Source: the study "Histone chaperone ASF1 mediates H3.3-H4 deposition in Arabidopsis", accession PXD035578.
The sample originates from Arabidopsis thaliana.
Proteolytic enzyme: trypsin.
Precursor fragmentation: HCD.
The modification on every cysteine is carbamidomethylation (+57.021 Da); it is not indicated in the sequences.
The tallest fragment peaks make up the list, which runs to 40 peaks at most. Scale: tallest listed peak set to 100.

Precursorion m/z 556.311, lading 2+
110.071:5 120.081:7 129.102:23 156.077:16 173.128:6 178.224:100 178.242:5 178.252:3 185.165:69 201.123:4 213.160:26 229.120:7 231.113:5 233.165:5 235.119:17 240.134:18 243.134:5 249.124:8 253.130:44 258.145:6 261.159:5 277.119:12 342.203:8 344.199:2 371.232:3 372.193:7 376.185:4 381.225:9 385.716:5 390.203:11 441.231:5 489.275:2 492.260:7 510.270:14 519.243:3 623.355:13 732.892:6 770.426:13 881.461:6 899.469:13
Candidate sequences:
* LVEFLEKPH (0.99)
Modified residues: none
Chemical formula: C53H82N12O14
Cleavages seen: 7 of 8
Termini: one end was not made by the enzyme
Stretches of unproven order: L1-V2
Peak assignments: 110.07 is Imm-H | 120.08 is Imm-F | 156.08 is y1 | 185.17 is a2 | 201.12 is internal-VE-CO | 213.16 is b2 | 229.12 is internal-VE | 233.17 is internal-FL-CO | 235.12 is y2-H2O | 240.13 is internal-EK-H2O | 243.13 is internal-LE | 249.12 is internal-EF-CO | 253.13 is y2 | 258.15 is internal-EK | 261.16 is internal-FL | 277.12 is internal-EF | 342.20 is b3 | 371.23 is internal-LEK | 372.19 is internal-EFL-H2O | 381.23 is y3 | 385.72 is y6++ | 390.20 is internal-EFL | 441.23 is y7-H2O++ | 489.28 is b4 | 492.26 is y4-H2O | 510.27 is y4 | 623.36 is y5 | 770.43 is y6 | 881.46 is y7-H2O | 899.47 is y7